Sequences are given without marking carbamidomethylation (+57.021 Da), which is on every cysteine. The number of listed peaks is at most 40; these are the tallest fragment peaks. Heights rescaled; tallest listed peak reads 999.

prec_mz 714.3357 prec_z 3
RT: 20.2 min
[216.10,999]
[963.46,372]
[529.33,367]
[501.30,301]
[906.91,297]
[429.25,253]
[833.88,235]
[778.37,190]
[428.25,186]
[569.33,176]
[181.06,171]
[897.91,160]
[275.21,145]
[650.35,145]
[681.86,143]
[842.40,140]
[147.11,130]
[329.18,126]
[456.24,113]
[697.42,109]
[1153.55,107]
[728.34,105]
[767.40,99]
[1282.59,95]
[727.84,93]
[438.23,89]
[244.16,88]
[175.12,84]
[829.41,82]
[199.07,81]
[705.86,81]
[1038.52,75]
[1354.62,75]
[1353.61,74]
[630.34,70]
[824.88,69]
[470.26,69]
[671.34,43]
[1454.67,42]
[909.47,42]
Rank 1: SQIEQTTAEDEAAHEPEKK, 0.99
Calculated mass: 2139.9920 Da; Precursor error: -3.1 ppm; Matched intensity: 64%; Bond coverage: 15 of 18; Order not fixed by the main ion series: S1-Q2, P16-E17
Assignments:
147.11,y1
199.07,b2-17
216.10,b2
275.21,y2
329.18,b3
501.30,y4
630.34,y5
727.84,y13^2
728.34,y13^2 13C
767.40,y6
778.37,y14^2
833.88,y15-17^2
842.40,y15^2
897.91,y16-18^2
906.91,y16^2
909.47,y8
963.46,y17^2
1038.52,y9
1153.55,y10
1282.59,y11
1353.61,y12
1354.62,y12 13C
1454.67,y13

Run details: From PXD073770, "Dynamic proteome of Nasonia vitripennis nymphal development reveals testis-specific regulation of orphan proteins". Origin (species): Nasonia vitripennis. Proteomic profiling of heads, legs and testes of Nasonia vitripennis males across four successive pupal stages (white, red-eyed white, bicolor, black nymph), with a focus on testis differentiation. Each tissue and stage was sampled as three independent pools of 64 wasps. Peptides were produced with trypsin as the protease. Measurements were performed with Q Exactive HF as the instrument.